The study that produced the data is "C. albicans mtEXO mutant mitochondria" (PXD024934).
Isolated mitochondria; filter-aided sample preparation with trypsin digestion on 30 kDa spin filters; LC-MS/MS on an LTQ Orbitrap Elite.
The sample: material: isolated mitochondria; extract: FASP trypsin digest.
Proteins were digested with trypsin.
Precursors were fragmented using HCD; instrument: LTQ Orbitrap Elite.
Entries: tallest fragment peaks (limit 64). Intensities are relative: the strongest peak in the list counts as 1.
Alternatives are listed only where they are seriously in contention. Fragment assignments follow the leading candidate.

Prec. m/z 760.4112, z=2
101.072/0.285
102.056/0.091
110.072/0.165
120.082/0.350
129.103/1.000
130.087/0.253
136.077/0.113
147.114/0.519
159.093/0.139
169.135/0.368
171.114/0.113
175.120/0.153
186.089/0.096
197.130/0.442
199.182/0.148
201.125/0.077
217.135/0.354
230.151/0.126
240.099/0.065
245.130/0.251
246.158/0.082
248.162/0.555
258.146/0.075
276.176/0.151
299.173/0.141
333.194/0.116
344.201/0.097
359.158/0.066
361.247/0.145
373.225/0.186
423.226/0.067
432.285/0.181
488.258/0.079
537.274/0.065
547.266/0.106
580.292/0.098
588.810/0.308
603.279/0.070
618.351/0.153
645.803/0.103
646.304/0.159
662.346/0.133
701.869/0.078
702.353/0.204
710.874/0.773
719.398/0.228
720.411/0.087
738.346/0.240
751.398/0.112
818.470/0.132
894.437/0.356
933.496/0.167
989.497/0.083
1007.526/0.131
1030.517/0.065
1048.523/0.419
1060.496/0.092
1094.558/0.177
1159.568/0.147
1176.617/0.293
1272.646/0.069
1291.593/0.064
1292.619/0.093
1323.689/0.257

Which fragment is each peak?
m/z 102.056: immonium E
m/z 120.082: immonium F
m/z 129.103: y1-H2O
m/z 130.087: y1-NH3
m/z 147.114: y1
m/z 169.135: a2
m/z 197.130: b2
m/z 201.125: internal-VT
m/z 217.135: internal-PF-CO
m/z 230.151: y2-H2O
m/z 245.130: internal-PF
m/z 248.162: y2
m/z 258.146: internal-VTG
m/z 344.201: b3
m/z 359.158: internal-KDD
m/z 361.247: y3
m/z 373.225: internal-PFK
m/z 432.285: y4
m/z 580.292: b11++
m/z 588.810: y11++
m/z 603.279: internal-PFKDD
m/z 618.351: y6
m/z 662.346: y12++
m/z 701.869: y13-H2O++
m/z 702.353: b6
m/z 710.874: y13++
m/z 719.398: y7
m/z 751.398: precursor-H2O++
m/z 818.470: y8
m/z 933.496: y9
m/z 1030.517: y10-H2O
m/z 1048.523: y10
m/z 1159.568: b11
m/z 1176.617: y11
m/z 1272.646: b12
m/z 1323.689: y12

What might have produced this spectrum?
VPFKDDVTGEALTK, high
Likely co-fragmented peptide: LGQQSLGVSNNFEK [z=2] - b2 171.114, b3 299.173, y3 423.226, y4 537.274, y6 738.346, y8 894.437, y9 1007.526, y10 1094.558